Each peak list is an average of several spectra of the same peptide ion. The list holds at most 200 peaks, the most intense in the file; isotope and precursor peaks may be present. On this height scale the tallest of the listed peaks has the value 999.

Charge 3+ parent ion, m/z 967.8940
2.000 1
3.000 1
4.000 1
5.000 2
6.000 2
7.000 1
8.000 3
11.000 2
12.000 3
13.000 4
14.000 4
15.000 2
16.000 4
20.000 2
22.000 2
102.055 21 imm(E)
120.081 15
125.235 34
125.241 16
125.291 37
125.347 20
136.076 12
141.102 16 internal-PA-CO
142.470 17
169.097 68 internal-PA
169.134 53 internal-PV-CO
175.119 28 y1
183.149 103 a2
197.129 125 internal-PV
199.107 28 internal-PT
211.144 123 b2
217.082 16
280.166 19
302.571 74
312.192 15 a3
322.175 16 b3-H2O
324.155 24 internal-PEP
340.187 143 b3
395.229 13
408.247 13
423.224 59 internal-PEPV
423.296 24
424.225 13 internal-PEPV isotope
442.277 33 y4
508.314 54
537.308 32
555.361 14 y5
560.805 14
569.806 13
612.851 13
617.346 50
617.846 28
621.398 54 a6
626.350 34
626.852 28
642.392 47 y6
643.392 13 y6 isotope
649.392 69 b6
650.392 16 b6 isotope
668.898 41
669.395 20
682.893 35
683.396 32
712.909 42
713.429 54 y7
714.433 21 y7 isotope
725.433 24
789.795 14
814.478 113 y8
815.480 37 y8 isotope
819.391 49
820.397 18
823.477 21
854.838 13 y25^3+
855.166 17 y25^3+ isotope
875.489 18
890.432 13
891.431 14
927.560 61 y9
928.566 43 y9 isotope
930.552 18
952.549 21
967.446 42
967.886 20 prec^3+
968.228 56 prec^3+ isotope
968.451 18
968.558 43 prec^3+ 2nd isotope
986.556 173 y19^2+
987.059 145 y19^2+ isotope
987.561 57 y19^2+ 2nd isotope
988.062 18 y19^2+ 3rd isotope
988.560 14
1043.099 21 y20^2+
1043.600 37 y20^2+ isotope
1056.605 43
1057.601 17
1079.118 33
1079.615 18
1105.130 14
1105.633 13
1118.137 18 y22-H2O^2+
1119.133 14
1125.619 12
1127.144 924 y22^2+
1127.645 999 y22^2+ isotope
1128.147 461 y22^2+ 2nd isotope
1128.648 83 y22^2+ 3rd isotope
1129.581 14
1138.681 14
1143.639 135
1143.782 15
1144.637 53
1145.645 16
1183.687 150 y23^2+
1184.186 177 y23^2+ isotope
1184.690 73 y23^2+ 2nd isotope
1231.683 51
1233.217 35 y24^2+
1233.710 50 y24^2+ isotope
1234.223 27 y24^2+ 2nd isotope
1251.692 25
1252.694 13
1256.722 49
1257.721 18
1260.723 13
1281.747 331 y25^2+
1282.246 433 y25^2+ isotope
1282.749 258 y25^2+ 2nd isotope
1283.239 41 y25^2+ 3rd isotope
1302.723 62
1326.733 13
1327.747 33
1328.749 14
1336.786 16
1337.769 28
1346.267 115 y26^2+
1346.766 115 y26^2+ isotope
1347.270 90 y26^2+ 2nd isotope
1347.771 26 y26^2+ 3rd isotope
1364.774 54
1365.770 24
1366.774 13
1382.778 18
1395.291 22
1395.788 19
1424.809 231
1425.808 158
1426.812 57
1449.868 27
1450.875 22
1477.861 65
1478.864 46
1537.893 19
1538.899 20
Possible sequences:
#1 LPEPVLPALPTTILPAISELTASLGIPR + a sodium ion in place of a proton (+21.982 Da) (site open) [99%]

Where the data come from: Organism(s): Escherichia coli. Fragment ions were generated by HCD.